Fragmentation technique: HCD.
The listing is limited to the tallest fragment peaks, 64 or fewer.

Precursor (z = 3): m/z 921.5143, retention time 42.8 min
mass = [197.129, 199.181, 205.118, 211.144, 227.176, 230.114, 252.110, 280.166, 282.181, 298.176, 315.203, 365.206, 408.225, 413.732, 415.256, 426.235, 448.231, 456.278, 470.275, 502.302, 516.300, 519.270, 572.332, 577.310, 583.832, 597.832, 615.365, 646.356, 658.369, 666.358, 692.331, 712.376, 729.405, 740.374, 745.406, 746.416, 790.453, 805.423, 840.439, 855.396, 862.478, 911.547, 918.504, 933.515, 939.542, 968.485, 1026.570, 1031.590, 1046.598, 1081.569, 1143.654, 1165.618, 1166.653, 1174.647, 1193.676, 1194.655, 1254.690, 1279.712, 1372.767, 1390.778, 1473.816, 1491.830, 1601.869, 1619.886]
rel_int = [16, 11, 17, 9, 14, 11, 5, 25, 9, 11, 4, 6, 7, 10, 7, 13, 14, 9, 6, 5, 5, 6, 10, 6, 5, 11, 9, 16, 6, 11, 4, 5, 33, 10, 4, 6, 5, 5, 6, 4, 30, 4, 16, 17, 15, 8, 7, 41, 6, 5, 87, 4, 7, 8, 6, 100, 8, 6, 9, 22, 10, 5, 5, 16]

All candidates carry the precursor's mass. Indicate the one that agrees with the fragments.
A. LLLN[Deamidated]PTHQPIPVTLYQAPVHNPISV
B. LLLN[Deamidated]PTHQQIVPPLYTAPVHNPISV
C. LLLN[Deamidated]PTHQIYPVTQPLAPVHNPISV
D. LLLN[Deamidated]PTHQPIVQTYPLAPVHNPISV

Pick C, LLLN[Deamidated]PTHQIYPVTQPLAPVHNPISV. The b and y ion matches total 10 for A, 10 for B, 23 for C and 14 for D.

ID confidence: fairly high
Lower-ranked matches: LLLNPTHQ[Deamidated]IYPVTQPLAPVHNPISV (very low)
Assigned peaks under the best match: b(10) at 1194.655 | y(11) at 1143.654 | b(9) at 1031.590 | y(8) at 862.478 | internal PVT-H2O at 280.166 | b(12) at 1390.778 | y(2) at 205.118 | y(9) at 933.515 | b(14) at 1619.886 | b(11)^2 at 646.356 | internal PV at 197.129 | b(8) at 918.504 | internal PVHN at 448.231 | b(2) at 227.176 | internal PVTQ at 426.235 | a(2) at 199.181 | y(6) at 666.358 | internal TQ at 230.114 | internal PVT at 298.176 | b(10)^2 at 597.832 | y(11)^2 at 572.332 | internal PTHQIY at 740.374 | b(13)-H2O at 1473.816 | internal PL at 211.144 | internal PLAPVH at 615.365 | y(13) at 1372.767 | internal PLA at 282.181 | y(12)-NH3 at 1254.690 | b(21)^2 at 1174.647 | a(10) at 1166.653 | y(4) at 415.256 | internal PTHQI at 577.310 | y(10) at 1046.598 | internal PVHNPI at 658.369 | b(23)^2 at 1279.712 | b(13)^2 at 746.416 | b(13) at 1491.830 | b(14)-H2O at 1601.869 | b(9)^2 at 516.300 | b(7) at 790.453 | internal HN at 252.110